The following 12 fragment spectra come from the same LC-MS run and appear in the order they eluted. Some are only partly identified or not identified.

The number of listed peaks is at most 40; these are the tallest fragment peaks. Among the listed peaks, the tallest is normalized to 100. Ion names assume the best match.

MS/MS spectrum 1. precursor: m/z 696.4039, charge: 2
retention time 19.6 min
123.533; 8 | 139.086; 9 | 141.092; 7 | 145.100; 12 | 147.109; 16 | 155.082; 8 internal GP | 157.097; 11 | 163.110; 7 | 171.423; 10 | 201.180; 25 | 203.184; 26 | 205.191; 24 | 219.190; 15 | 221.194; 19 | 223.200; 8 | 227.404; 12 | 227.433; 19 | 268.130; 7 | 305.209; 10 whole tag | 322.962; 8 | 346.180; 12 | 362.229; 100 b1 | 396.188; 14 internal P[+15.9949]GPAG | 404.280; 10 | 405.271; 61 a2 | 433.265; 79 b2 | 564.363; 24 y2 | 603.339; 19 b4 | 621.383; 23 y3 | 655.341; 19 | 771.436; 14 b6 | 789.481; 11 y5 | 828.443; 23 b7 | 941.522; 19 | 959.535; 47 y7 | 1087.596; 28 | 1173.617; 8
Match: [+304.2054]-GAP[+15.9949]GPAGP[+15.9949]K[+304.2054], 40%; another sequence or form, 60%

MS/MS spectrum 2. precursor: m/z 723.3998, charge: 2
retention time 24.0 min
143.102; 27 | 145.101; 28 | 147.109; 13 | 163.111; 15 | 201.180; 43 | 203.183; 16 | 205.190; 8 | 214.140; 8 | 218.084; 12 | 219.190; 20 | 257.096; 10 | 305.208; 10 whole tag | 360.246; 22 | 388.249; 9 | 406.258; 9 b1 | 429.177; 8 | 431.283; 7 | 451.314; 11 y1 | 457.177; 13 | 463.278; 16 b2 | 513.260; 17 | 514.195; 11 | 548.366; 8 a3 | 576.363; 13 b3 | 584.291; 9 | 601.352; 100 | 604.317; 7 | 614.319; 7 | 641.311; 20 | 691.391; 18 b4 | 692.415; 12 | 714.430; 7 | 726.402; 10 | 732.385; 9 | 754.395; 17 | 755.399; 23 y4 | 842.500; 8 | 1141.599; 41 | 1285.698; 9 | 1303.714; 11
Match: [+304.2054]-TGLN[+0.9840]SGC[+57.0215]K[+304.2054], 70%; another sequence or form, 30%

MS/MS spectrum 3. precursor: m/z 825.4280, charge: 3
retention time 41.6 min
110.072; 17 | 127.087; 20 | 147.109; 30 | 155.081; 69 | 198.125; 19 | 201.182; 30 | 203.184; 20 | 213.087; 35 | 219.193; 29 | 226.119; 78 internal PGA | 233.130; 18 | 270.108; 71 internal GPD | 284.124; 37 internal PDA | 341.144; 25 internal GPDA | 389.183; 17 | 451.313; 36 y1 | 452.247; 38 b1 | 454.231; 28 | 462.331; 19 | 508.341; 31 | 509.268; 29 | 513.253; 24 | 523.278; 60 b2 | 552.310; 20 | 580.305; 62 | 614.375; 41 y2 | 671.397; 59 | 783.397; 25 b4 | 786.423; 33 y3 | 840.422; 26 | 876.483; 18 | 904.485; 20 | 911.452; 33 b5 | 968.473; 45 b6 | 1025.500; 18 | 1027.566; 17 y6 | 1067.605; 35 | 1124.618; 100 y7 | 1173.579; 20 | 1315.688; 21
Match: [+304.2054]-M[+15.9949]APYQGPDAVPGALD[+57.0215]YK[+304.2054], 75%; another sequence or form, 25%

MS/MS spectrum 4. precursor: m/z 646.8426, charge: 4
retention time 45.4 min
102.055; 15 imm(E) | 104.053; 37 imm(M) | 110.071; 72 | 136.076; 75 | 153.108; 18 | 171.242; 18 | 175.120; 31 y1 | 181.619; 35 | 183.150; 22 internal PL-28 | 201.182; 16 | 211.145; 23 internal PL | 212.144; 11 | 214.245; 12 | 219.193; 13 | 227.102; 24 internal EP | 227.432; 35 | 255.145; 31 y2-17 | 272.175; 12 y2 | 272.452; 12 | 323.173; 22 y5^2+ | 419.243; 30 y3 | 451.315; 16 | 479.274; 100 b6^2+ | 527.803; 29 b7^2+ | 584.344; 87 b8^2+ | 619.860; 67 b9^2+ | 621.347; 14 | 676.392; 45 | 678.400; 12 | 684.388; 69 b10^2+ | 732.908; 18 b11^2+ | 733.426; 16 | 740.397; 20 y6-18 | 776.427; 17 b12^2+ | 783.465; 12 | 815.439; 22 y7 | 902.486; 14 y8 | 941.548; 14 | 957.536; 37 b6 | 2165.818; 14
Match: [+304.2054]-SRPSPQPLAEPSMSGLPEFPR, 99%
Molecular formula: C107[13C]7H182N31[15N]O34S; Theoretical neutral mass: 2583.3422 Da; Cleavages seen: 13 of 20; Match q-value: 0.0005; Specificity: one end was not made by the enzyme; Residues whose order the peaks leave open: S1-Q6, G15-L16, P17-E18

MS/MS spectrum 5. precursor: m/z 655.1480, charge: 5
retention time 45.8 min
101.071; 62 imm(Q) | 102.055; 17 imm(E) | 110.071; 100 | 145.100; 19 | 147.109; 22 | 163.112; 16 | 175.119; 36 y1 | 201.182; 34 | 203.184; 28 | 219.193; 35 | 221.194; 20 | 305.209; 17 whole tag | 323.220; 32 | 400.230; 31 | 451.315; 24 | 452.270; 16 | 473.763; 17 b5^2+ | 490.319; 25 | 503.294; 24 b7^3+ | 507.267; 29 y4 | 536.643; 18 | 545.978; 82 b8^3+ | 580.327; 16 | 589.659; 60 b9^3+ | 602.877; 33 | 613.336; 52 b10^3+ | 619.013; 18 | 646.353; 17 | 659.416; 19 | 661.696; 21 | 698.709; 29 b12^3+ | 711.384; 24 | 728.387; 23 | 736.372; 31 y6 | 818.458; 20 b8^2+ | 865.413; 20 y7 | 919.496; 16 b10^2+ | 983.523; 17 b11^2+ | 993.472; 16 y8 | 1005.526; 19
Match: [+304.2054]-RLQEDK[+304.2054]EQMAQQLAQETQGFQR selected as M+1, 98%
Molecular formula: C124[13C]14H228N42[15N]2O45S; Theoretical neutral mass: 3269.7036 Da; Cleavages seen: 12 of 21; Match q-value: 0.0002; Residues whose order the peaks leave open: R1-D5, K6-E7, L13-A14, T17-Q18, G19-Q21

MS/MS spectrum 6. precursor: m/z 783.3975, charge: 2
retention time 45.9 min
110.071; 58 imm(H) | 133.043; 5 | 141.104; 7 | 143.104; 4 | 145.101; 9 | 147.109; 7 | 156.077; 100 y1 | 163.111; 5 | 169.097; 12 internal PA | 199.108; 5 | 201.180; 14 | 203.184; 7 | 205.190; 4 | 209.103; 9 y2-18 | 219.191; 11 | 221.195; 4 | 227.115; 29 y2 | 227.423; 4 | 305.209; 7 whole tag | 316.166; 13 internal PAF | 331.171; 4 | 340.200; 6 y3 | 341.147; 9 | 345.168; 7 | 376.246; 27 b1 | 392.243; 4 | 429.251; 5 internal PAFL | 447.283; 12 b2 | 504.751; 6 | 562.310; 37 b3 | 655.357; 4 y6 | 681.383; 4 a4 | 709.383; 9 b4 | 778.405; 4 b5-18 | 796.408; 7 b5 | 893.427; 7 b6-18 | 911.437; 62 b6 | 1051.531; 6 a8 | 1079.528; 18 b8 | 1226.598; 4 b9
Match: [+304.2054]-AADFSDPAFLAH, 99%
Molecular formula: C65[13C]7H104N17[15N]O21; Theoretical neutral mass: 1564.7829 Da; Cleavages seen: 10 of 11; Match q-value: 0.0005; Specificity: one end was not made by the enzyme; Residues whose order the peaks leave open: P7-A8

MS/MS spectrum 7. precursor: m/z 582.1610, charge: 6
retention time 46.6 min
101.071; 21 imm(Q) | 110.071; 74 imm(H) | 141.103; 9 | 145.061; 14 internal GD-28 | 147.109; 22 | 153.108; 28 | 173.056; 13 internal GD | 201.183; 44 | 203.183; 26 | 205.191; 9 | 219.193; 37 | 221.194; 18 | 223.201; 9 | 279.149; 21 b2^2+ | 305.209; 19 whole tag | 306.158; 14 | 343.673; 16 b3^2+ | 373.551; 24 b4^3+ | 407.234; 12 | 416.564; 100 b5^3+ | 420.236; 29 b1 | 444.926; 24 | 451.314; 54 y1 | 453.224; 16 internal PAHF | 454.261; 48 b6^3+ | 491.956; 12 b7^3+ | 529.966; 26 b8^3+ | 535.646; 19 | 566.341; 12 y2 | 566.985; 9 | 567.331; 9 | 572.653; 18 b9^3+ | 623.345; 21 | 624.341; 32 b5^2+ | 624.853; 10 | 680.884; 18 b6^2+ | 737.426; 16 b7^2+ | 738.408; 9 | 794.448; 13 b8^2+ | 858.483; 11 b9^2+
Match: [+304.2054]-DHEK[+304.2054]ELLNQVSIPAHFVALNGDK[+304.2054] selected as M+1, 50%; [+304.2054]-DHEK[+304.2054]ELLNQVSIPAHFVALN[+0.9840]GDK[+304.2054], 50%
A deamidated peptide is hard to tell from a heavier isotope of the unmodified one.

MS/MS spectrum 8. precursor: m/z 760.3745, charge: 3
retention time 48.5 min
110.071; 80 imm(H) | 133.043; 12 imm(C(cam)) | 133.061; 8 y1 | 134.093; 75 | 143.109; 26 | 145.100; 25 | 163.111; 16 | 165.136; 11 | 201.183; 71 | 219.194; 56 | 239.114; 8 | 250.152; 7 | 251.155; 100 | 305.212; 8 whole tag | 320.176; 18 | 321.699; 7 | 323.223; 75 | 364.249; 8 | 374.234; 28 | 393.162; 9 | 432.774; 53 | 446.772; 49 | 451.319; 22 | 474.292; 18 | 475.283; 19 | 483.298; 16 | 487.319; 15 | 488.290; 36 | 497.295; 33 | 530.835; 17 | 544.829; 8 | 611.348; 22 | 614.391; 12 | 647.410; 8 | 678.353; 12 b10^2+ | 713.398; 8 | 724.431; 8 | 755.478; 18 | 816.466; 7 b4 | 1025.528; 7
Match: [+304.2054]-FLHNPAADQGFVGC[+57.0215]ALGSN, 60%; another sequence or form, 40%

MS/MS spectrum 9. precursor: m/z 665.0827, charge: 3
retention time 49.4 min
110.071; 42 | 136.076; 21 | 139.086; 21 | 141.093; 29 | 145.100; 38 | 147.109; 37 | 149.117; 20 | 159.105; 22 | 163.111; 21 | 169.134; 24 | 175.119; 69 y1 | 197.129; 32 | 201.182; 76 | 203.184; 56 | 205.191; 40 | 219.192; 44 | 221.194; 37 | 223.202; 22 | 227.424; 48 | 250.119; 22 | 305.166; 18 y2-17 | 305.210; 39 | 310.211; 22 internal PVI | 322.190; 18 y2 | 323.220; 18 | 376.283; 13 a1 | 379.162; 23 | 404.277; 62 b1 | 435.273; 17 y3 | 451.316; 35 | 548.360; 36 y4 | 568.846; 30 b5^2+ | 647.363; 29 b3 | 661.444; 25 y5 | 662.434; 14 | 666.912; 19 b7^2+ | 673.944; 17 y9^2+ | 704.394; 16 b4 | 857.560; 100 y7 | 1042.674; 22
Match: [+304.2054]-VQN[+0.9840]GK[+304.2054]PVILLFR, 98%
Molecular formula: C79[13C]14H157N23[15N]2O22; Theoretical neutral mass: 1992.2345 Da; Cleavages seen: 9 of 11; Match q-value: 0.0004; Residues whose order the peaks leave open: Q2-N3, P6-V7

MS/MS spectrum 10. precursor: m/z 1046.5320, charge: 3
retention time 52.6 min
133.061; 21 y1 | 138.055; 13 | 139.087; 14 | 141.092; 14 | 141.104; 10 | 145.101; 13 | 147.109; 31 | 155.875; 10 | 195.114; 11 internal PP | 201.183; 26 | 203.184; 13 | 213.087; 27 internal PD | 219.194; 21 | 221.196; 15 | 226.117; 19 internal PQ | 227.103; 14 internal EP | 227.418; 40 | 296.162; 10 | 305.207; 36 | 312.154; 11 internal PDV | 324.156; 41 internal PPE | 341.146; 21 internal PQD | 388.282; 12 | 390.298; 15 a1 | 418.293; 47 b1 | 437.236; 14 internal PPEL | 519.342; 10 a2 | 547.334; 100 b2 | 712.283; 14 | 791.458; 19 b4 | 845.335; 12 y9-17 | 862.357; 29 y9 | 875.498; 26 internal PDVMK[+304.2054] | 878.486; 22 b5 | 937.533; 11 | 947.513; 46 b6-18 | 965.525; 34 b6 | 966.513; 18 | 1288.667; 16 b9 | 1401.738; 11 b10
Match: [+304.2054]-IEPFSSPPELPDVMK[+304.2054]PQDSGSSAN, 90%
Molecular formula: C123[13C]14H217N33[15N]2O46S; Theoretical neutral mass: 3136.5848 Da; Cleavages seen: 9 of 23; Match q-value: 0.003; Specificity: one end was not made by the enzyme; Residues whose order the peaks leave open: P3-F4, P7-E9, P11-K15, P16-A23

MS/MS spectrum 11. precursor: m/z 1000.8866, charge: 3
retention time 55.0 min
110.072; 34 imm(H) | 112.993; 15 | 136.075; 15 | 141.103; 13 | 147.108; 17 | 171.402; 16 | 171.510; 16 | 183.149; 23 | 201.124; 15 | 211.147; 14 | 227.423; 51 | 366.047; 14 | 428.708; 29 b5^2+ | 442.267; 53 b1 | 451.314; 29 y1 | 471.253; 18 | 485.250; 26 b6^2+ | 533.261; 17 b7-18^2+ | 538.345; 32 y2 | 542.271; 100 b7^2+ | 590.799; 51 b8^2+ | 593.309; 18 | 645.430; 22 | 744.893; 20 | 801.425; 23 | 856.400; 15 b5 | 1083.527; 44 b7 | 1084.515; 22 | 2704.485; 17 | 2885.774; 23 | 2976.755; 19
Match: [+304.2054]-HPDSDLNPLLAVGNC[+57.0215]TLNLLSK[+304.2054] selected as M+1, 85%; another sequence or form, 15%
Molecular formula: C117[13C]14H219N35[15N]2O40S; Theoretical neutral mass: 2998.6371 Da; Cleavages seen: 7 of 21; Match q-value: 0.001; Residues whose order the peaks leave open: P2-D5, L9-L20

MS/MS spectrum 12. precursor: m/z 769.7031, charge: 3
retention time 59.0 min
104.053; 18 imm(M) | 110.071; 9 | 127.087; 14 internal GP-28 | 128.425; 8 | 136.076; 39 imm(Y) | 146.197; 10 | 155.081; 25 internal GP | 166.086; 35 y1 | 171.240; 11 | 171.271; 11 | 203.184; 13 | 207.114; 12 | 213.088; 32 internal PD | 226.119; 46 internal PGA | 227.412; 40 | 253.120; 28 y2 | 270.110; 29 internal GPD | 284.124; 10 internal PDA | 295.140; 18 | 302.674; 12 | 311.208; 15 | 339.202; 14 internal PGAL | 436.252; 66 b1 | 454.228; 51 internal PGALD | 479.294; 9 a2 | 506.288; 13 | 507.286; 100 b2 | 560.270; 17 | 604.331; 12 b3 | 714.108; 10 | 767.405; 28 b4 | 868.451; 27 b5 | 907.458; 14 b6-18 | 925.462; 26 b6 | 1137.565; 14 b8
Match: [+304.2054]-MAPYTGPDAVPGALDYMSF, 99%
Molecular formula: C98[13C]7H155N22[15N]O31S2; Theoretical neutral mass: 2306.0906 Da; Cleavages seen: 9 of 18; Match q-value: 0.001; Specificity: one end was not made by the enzyme; Residues whose order the peaks leave open: P7-D8, A9-M17

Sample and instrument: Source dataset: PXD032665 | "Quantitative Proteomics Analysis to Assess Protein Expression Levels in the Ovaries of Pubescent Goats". Origin (species): Capra hircus. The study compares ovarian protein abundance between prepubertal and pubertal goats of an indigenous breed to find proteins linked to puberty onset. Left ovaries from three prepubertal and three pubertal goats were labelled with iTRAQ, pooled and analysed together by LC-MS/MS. Experimental condition: strain: Anhui white goat; material: ovary; itraq mix: prepubertal and pubertal ovaries. Protease: trypsin. MS/MS acquired on Q Exactive HF.